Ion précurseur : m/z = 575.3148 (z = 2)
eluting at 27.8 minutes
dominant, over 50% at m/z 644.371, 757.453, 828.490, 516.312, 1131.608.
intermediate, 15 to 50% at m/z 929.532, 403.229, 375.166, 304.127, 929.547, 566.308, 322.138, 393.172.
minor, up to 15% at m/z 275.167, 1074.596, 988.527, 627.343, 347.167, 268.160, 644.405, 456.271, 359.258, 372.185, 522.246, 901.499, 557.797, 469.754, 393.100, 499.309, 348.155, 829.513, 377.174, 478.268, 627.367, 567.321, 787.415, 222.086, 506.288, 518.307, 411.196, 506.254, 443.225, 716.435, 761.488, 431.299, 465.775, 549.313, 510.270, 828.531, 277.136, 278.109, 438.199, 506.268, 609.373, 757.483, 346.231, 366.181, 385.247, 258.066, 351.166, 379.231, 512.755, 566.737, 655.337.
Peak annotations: 644.37 y7, 757.45 y8, 828.49 y9, 516.31 y6, 403.23 y5, 375.17 b4-H2O, 304.13 b3-H2O, 929.55 y10, 566.31 parent-H2O++, 322.14 b3, 393.17 b4, 275.17 y3, 1074.60 y11-H2O, 627.34 y7-NH3, 456.27 y10-H2O++, 478.27 a5, 506.27 b5, 379.23 y8++
Interpretation: GYTALQLGAGAK
Match confidence: 99%
Alternative assignments: none in contention
Chemical formula: C51H84N14O16 | Calculated monoisotopic mass: 1148.6190 Da | Precursor error: -3.4 ppm | Intensity explained: 64% | Protein: Large ribosomal subunit protein uL3 (rplC, Q9A8V3) | Protein positions: 50-61 | Neutral mass: 1148.615 Da | Termini: one end was not made by the enzyme | Order not fixed by the main ion series: G1-Y2, G8-A9, G10-K12

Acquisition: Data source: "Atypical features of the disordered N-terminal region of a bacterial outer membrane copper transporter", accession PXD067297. The sample material stems from Caulobacter vibrioides NA1000. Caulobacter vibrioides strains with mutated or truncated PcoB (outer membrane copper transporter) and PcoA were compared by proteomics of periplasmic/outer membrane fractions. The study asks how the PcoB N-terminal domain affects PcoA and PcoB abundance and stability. The digesting enzyme was trypsin. Data were collected on timsTOF Pro.